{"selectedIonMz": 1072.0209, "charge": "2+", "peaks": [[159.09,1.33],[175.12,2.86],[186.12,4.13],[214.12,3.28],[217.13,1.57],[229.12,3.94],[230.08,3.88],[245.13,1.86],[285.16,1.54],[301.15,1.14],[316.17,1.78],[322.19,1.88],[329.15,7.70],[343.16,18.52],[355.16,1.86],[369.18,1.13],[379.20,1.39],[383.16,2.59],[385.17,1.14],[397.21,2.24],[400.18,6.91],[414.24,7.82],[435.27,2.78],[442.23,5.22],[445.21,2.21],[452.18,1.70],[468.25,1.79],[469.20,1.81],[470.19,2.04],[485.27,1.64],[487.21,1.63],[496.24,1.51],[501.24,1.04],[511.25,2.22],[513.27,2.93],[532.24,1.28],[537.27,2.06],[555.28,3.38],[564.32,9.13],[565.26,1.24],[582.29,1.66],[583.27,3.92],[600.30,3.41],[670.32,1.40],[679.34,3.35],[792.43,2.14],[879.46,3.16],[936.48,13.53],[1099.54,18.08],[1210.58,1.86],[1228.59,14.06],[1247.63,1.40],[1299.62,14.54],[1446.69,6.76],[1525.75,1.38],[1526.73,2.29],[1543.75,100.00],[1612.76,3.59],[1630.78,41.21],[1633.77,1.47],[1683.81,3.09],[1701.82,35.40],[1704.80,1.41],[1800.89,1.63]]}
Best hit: IDNVASPFAEYGSLDELFR
Match probability: 99%
PTMs: none
Monoisotopic mass: 2142.0269 Da
Precursor error: +0.1 ppm
Explained intensity: 90%
Bonds covered: 17 of 18
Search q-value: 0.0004
Precursor neutral mass: 2142.027 Da
Order not fixed by the main ion series: I1-D2
Explained peaks:
ion	m/z
y(1)	175.12
y(2)	322.19
y(3)	435.27
y(4)	564.32
y(5)	679.34
y(6)	792.43
y(7)	879.46
y(8)	936.48
y(9)	1099.54
y(10)	1228.59
y(11)	1299.62
y(12)	1446.69
y(13)	1543.75
y(14)	1630.78
y(15)	1701.82
y(16)	1800.89
b(2)	229.12
b(3)	343.16
b(4)	442.23
b(5)	513.27
b(6)	600.30
y(10)-H2O	1210.58
y(13)-H2O	1525.75
y(13)-NH3	1526.73
y(14)-H2O	1612.76
y(15)-H2O	1683.81
b(5)-NH3	496.24
b(6)-H2O	582.29
b(6)-NH3	583.27
a(4)	414.24
a(5)	485.27
NV-CO internal	186.12
NV internal	214.12
PF-CO internal	217.13
DN internal	230.08
PF internal	245.13
NVA internal	285.16
PFA internal	316.17
DNV internal	329.15
DNVA internal	400.18
PFAE internal	445.21

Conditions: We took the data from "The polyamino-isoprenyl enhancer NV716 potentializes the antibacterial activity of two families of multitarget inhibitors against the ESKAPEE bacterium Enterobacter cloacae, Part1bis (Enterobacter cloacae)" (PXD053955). Sample species: Enterobacter cloacae. The sample: strain: ATCC 23355; material: cell lysate; extract: streptavidin enrichment of click-labelled proteins. The digestion used trypsin. Acquired on Q Exactive Plus. Peaks come from MaxQuant's processed lists, in which most multiply charged fragments are given as 1+.